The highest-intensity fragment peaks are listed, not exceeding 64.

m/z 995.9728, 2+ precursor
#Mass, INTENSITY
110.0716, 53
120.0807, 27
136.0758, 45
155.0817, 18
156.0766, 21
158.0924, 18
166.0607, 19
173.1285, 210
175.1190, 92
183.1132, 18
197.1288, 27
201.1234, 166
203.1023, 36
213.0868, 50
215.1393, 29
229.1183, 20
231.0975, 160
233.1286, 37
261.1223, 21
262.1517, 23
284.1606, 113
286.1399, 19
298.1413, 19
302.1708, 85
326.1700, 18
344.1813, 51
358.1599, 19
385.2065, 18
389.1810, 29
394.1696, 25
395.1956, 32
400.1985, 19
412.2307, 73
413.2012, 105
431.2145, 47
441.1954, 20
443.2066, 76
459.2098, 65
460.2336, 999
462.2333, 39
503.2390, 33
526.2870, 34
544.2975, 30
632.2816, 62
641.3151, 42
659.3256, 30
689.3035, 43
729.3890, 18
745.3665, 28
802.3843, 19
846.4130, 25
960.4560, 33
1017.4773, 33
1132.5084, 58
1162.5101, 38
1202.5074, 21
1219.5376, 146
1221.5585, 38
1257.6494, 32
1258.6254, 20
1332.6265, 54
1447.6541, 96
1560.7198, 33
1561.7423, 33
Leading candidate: SLTELDLSD(cam)NTLGDPGMR
Est. probability: 0.40
Alternative assignments: SLTELDLSDNTLGD(cam)PGMR, probability 0.35; none of these, probability 0.25
Measured neutral mass: 1989.931 Da
Fragment ions for the first candidate:
155.0817	internal-PG
158.0924	y1-NH3
173.1285	a2
175.1190	y1
183.1132	b2-H2O
197.1288	internal-LT-H2O
201.1234	b2
203.1023	internal-TE-CO
213.0868	internal-DP
215.1393	internal-LT
229.1183	internal-LD
231.0975	internal-TE
284.1606	b3-H2O
286.1399	internal-LGD
302.1708	b3
326.1700	internal-LTE-H2O
344.1813	internal-LTE
358.1599	internal-ELD
413.2012	b4-H2O
431.2145	b4
443.2066	y4-NH3
459.2098	internal-TELD
460.2336	y4
526.2870	b5-H2O
544.2975	b5
632.2816	y6
641.3151	b6-H2O
659.3256	b6
745.3665	y7
846.4130	y8
960.4560	y9
1132.5084	y10
1202.5074	y11-NH3
1219.5376	y11
1332.6265	y12
1447.6541	y13
1560.7198	y14

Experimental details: The material is from Mus musculus. Enzyme used for proteolysis: trypsin. The spectra come from Q Exactive HF, and fragmentation was by HCD.